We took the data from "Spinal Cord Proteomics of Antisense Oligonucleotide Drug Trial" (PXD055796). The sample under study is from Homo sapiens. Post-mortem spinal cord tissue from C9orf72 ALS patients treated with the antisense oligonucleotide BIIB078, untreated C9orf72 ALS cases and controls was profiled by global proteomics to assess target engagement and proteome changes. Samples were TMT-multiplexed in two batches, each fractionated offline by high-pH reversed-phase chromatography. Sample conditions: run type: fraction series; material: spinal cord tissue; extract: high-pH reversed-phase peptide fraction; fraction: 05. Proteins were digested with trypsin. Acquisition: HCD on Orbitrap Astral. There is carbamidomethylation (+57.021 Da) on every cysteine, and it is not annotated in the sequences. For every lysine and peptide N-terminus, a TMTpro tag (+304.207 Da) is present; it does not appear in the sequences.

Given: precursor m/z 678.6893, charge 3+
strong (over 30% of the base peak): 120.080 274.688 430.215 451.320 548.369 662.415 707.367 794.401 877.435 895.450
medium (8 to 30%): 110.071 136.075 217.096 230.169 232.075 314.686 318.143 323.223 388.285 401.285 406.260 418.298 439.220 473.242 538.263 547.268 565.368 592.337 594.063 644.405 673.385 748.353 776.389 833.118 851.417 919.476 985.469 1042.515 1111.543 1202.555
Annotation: 548.369 -> y2 | 120.080 -> immonium F | 451.320 -> y1 | 707.367 -> b3 | 877.435 -> b5-18 | 895.450 -> b5 | 274.688 -> y2^2+ | 794.401 -> b4 | 662.415 -> y3 | 406.260 -> b1 | 776.389 -> b4-18 | 1042.515 -> b6 | 1202.555 -> b7 | 592.337 -> b2 | 644.405 -> y3-18 | 232.075 -> internal CA
Top hit: TWDSTFCAVNPK, 0.99
Calculated monoisotopic mass: 2033.0537 Da; Error: -3.8 ppm; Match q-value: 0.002; Source protein: Coronin-1B (CORO1B, Q9BR76); Location: 35-46; Order taken from the database: A8-V9